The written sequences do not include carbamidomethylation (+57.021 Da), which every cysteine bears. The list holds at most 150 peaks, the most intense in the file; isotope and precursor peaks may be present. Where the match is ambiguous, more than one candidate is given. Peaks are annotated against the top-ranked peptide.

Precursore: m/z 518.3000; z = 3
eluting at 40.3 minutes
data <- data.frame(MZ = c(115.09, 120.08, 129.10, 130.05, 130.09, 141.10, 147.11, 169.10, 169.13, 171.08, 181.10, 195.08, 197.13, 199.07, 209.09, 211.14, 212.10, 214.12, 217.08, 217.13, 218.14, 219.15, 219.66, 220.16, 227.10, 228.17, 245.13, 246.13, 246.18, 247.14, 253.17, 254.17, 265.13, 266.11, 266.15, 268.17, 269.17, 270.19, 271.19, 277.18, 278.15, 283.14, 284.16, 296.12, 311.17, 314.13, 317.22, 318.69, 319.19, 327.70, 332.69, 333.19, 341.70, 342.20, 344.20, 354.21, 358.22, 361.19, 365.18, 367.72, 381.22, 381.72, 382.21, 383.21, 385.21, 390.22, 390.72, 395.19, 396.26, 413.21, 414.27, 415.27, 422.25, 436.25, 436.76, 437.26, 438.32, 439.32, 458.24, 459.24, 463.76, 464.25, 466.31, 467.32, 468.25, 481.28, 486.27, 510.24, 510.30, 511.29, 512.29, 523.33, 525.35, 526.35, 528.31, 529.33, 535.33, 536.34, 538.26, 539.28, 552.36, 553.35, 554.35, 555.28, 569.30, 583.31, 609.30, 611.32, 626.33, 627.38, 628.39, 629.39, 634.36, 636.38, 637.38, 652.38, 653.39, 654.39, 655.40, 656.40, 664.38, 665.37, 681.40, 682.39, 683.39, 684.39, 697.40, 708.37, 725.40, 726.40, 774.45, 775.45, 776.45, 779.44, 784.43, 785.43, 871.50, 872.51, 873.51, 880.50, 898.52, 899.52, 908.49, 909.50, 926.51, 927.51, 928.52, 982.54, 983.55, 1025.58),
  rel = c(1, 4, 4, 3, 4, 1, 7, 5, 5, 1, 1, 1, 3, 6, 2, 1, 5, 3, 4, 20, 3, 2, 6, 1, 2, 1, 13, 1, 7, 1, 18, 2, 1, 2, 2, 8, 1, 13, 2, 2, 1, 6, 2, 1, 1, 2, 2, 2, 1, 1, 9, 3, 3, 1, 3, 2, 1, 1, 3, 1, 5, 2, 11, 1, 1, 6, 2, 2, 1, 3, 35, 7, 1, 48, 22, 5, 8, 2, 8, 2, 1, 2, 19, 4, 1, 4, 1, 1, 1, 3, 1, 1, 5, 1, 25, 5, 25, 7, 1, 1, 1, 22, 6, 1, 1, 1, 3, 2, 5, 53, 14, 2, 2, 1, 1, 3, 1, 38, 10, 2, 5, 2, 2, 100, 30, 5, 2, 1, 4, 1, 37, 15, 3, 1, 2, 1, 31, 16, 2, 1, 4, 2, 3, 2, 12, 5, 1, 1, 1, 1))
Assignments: 147.11 [y(1)]; 246.18 [y(2)]; 317.22 [y(3)]; 414.27 [y(4)]; 528.31 [y(5)]; 627.38 [y(6)]; 774.45 [y(7)]; 871.50 [y(8)]; 436.25 [y(8)++]; 270.19 [b(2)]; 466.31 [b(4)]; 553.35 [b(5)]; 277.18 [b(5)++]; 682.39 [b(6)]; 341.70 [b(6)++]; 779.44 [b(7)]; 390.22 [b(7)++]; 926.51 [b(8)]; 463.76 [b(8)++]; 1025.58 [b(9)]; 129.10 [y(1)-H2O]; 130.09 [y(1)-NH3]; 228.17 [y(2)-H2O]; 396.26 [y(4)-H2O]; 511.29 [y(5)-NH3]; 253.17 [b(2)-NH3]; 535.33 [b(5)-H2O]; 664.38 [b(6)-H2O]; 332.69 [b(6)-H2O++]; 381.22 [b(7)-H2O++]; 908.49 [b(8)-H2O]; 438.32 [a(4)]; 525.35 [a(5)]; 654.39 [a(6)]; 898.52 [a(8)]; 141.10 [internal PA-CO]; 169.10 [internal PA]; 169.13 [internal PV-CO]; 197.13 [internal PV]; 199.07 [internal SQ(+0.98)-H2O]; 212.10 [internal NP]; 214.12 [internal VN]; 217.08 [internal SQ(+0.98)]; 217.13 [internal PF-CO]; 219.15 [internal FV-CO]; 227.10 [internal Q(+0.98)P]; 245.13 [internal PF]; 247.14 [internal FV]; 268.17 [internal PAV]; 283.14 [internal NPA]; 296.12 [internal SQ(+0.98)P-H2O]; 311.17 [internal VNP]; 314.13 [internal SQ(+0.98)P]; 344.20 [internal PFV]; 361.19 [internal FVN]; 382.21 [internal VNPA]; 413.21 [internal PVSQ(+0.98)]; 458.24 [internal PFVN]; 626.33 [internal PFVNPA]; 120.08 [imm(F)]; 218.14 [internal PF-CO isotope]; 246.13 [internal PF isotope]; 254.17 [b(2)-NH3 isotope]; 269.17 [internal PAV isotope]; 271.19 [b(2) isotope]; 333.19 [b(6)-H2O++ isotope]; 342.20 [b(6)++ isotope]; 381.72 [b(7)-H2O++ isotope]; 383.21 [internal VNPA isotope]; 390.72 [b(7)++ isotope]; 415.27 [y(4) isotope]; 436.76 [y(8)++ isotope]; 437.26 [y(8)++ 2nd isotope]; 439.32 [a(4) isotope]; 459.24 [internal PFVN isotope]; 467.32 [b(4) isotope]; 512.29 [y(5)-NH3 isotope]; 526.35 [a(5) isotope]; 536.34 [b(5)-H2O isotope]; 554.35 [b(5) isotope]; 628.39 [y(6) isotope]; 629.39 [y(6) 2nd isotope]; 655.40 [a(6) isotope]; 656.40 [a(6) 2nd isotope]; 665.37 [b(6)-H2O isotope]; 683.39 [b(6) isotope]; 684.39 [b(6) 2nd isotope]; 775.45 [y(7) isotope]; 776.45 [y(7) 2nd isotope]; 872.51 [y(8) isotope]; 873.51 [y(8) 2nd isotope]; 899.52 [a(8) isotope]; 909.50 [b(8)-H2O isotope]; 927.51 [b(8) isotope]; 928.52 [b(8) 2nd isotope]
Peptide candidates:
- IRPVSQ(+0.98)PFVNPAVK (near certain)
Modifications: deamidation on Q6 | Theoretical neutral mass: 1551.8773 Da | Species: Homo sapiens

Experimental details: Sample: Homo sapiens. The protease here was trypsin. The spectra were recorded with HCD fragmentation.